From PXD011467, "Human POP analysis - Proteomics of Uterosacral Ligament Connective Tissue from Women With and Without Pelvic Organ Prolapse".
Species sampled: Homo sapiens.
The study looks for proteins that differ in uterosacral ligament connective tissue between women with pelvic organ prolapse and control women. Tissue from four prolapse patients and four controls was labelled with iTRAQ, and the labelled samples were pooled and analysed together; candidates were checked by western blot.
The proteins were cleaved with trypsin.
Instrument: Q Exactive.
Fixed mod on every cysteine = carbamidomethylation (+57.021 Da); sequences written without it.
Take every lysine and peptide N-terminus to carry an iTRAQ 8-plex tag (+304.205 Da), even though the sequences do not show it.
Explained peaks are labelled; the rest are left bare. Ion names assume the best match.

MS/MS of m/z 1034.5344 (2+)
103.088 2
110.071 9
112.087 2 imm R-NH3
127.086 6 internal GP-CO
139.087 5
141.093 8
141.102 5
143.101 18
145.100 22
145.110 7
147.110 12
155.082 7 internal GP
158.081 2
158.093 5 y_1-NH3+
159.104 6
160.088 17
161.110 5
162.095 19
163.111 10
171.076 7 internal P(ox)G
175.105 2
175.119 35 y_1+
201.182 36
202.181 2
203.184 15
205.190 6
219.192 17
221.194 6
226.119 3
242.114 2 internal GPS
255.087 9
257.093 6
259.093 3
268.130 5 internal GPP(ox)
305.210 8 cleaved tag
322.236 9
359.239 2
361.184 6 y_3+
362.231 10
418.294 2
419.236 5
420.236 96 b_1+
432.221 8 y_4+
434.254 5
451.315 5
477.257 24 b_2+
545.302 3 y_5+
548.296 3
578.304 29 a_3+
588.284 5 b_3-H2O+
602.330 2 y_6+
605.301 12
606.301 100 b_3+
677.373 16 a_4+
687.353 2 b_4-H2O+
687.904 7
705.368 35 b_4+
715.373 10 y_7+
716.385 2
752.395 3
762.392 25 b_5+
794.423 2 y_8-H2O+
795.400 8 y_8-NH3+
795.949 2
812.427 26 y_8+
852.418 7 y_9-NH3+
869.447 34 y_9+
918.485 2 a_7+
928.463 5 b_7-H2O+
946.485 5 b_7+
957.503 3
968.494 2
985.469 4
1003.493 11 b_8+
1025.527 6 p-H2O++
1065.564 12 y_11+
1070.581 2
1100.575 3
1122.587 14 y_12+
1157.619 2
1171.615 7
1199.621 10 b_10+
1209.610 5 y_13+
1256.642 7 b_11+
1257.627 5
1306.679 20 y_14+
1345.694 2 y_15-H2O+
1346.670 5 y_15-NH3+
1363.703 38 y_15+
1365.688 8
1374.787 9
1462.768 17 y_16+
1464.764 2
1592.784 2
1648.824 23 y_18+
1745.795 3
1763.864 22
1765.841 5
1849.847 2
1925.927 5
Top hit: DGEVGPSGPVGPP(ox)GLAGER (probable)
Mods: oxidation on P13
Molecular formula: C81[13C]7H142N25[15N]O31
Theoretical neutral mass: 2067.0540 Da
Intensity explained: 63%
Bond coverage: 16 of 18
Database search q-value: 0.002
Species: Homo sapiens
Measured neutral mass: 2067.054 Da